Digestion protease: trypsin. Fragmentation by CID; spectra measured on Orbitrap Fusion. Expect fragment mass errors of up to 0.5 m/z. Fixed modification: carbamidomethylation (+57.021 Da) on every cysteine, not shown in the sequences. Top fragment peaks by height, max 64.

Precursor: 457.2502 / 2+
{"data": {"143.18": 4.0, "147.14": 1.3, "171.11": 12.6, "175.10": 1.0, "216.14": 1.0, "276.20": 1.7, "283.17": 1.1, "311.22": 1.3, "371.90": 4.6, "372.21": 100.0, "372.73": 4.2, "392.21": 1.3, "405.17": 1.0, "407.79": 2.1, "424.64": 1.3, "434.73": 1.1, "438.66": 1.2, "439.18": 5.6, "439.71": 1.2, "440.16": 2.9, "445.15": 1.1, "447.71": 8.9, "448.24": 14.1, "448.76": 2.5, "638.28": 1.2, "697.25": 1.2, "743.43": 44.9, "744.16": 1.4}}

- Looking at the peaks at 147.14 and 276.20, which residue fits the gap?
  Difference 129.06, in line with glutamate (E) (residue mass 129.04).

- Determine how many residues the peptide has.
  The peptide is 8 residues long.

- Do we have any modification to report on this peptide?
  No, nothing to report.

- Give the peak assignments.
  147.14 = y1, 276.20 = y2, 743.43 = y6, 372.21 = y6^2, 407.79 = y7^2, 171.11 = b2, 143.18 = a2, 448.24 = precursor-H2O^2

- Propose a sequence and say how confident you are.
  VAPQIEEK
Confidence: almost certain

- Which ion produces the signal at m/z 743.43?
  m/z 743.43 represents y6, namely the last 6 residues (PQIEEK), charge 1+.

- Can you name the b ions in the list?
  b2.